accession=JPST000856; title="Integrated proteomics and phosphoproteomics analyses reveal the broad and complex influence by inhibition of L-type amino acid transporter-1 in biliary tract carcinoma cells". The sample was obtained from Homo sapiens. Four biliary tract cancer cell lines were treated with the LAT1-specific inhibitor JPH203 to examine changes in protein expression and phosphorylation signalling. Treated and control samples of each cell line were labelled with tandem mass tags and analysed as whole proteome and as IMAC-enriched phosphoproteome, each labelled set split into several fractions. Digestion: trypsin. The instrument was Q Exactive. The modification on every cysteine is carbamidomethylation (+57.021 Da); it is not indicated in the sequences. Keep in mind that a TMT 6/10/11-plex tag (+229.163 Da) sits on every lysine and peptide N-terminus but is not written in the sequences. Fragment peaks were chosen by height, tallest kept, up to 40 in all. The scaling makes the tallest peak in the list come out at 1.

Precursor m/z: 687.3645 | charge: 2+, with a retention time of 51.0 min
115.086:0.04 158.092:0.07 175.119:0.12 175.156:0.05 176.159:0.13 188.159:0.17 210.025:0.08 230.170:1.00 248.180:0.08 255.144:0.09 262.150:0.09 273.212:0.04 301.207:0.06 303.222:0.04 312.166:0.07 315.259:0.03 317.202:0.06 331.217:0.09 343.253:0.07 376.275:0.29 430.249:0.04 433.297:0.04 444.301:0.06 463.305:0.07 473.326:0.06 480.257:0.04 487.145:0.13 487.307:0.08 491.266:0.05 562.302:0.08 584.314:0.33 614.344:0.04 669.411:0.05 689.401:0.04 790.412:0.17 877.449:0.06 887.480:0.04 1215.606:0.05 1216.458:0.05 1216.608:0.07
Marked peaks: 158.092 = y1-NH3, 175.119 = y1, 230.170 = cleaved tag, 255.144 = y2-NH3, 312.166 = y3-NH3, 317.202 = b1, 480.257 = y5-NH3, 491.266 = b3, 562.302 = b4, 584.314 = y6, 790.412 = b6, 877.449 = b7
Call: SSSALDSPAGPR
Match probability: 99%
PTMs: only the fixed ones | Elemental formula: C54[13C]4H97N16[15N]O21 | Theoretical neutral mass: 1372.7149 Da | Explained intensity: 51% | Source protein: Centrosomal protein of 131 kDa (CEP131, Q9UPN4) | Organism: Homo sapiens | Observed mass: 1372.714 Da | Stretches of unproven order: L5-D6, P8-P11